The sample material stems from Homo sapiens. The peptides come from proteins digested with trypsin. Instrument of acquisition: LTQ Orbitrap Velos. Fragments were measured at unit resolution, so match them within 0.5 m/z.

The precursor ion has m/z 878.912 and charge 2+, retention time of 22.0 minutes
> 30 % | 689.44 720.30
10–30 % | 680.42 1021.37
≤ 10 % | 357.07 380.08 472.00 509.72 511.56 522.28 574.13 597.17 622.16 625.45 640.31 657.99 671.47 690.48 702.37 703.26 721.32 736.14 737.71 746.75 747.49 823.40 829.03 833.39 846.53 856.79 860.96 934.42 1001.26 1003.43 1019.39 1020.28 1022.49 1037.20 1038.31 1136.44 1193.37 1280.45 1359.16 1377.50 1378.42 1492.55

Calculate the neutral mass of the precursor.
Subtract 1.00728 from the m/z and multiply the result by 2: 1755.809 Da.

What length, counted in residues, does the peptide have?
The peptide has 16 residues.

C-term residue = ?
Lysine, i.e. K.

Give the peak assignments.
720.30 (y6); 833.39 (y7); 934.42 (y8); 1021.37 (y9); 1193.37 (y11); 689.44 (y13²⁺); 746.75 (y14²⁺); 736.14 (b7); 1037.20 (b10); 702.37 (y6-H2O); 680.42 (y13-H2O²⁺); 1019.39 (b10-H2O); 721.32 (y6 13C); 1020.28 (b10-H2O 13C); 1022.49 (y9 13C); 1038.31 (b10 13C)

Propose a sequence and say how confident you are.
TYDPSGDSTLPTC[+57.0215]SKK
Estimated confidence: 99%

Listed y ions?
y6, y7, y8, y9, y11, y13 and y14.